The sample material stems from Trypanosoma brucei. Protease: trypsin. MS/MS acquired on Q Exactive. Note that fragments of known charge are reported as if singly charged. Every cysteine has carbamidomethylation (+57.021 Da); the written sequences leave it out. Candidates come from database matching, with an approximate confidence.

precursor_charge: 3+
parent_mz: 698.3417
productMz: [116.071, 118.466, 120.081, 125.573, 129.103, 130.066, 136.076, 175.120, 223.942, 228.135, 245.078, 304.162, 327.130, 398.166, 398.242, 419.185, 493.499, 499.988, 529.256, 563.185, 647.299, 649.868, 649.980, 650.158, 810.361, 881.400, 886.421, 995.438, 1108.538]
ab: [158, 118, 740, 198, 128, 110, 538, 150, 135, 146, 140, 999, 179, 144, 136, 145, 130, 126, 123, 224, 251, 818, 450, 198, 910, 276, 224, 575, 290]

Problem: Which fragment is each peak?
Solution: 175.120 [y(1)], 304.162 [y(2)], 419.185 [y(3)], 647.299 [y(5)], 810.361 [y(6)], 881.400 [y(7)], 995.438 [y(8)], 1108.538 [y(9)], 529.256 [b(6)], 886.421 [b(9)], 327.130 [b(4)-H2O], 398.166 [b(5)-H2O], 228.135 [internal-LN], 245.078 [internal-DE], 398.242 [internal-VLNA], 136.076 [imm. Y]

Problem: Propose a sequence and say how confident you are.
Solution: ESGAAILDEVLNAYEVDER
Match confidence: 99%

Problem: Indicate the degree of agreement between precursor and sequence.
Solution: That is an error of +3.4 ppm, since the calculated m/z is 698.3393.

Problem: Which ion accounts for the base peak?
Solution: Ion y(2) is the peak at m/z 304.162: the last 2 residues (ER), charge 1+.

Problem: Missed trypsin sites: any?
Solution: There are none.